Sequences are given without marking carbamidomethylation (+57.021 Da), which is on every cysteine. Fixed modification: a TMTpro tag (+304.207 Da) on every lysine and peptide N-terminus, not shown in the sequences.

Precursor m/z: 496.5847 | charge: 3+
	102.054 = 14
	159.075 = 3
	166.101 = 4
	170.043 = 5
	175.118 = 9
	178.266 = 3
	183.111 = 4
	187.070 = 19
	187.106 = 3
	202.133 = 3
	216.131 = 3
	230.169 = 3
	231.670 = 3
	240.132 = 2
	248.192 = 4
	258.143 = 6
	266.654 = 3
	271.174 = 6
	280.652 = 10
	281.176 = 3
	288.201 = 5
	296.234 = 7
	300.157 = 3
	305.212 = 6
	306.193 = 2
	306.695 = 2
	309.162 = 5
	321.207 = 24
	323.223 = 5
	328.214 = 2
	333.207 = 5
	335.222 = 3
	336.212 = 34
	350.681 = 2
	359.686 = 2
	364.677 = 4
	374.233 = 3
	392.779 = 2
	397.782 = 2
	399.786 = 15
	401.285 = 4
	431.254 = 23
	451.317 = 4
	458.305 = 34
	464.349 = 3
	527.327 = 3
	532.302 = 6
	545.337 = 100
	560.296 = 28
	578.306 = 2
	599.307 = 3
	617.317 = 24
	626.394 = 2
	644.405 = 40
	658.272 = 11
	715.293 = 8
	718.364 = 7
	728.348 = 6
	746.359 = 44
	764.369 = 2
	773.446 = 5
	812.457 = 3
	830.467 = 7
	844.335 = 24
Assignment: S(+79.97)GEGEVSGLLR
Confidence in the match: 0.99
Lower-ranked matches: none found
Backbone bonds with an ion: 8 of 10
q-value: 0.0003
Peak assignments:
mz,ion
545.337,y5
746.359,b5-H3PO4
644.405,y6
458.305,y4
560.296,b3-H3PO4
844.335,b5
617.317,b4-H3PO4
431.254,b2-H3PO4
187.070,int GE
102.054,immonium E
658.272,b3
175.118,y1
715.293,b4
830.467,y8
258.143,int SGL
271.174,y2-NH3
305.212,intact tag
288.201,y2
773.446,y7
401.285,y3
159.075,int GE-CO
527.327,y5-H2O
812.457,y8-H2O
187.106,int VS
626.394,y6-H2O
240.132,int SGL-H2O

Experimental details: Recorded for this sample: fraction: 6. Enzyme used for proteolysis: trypsin. Fragmentation by HCD.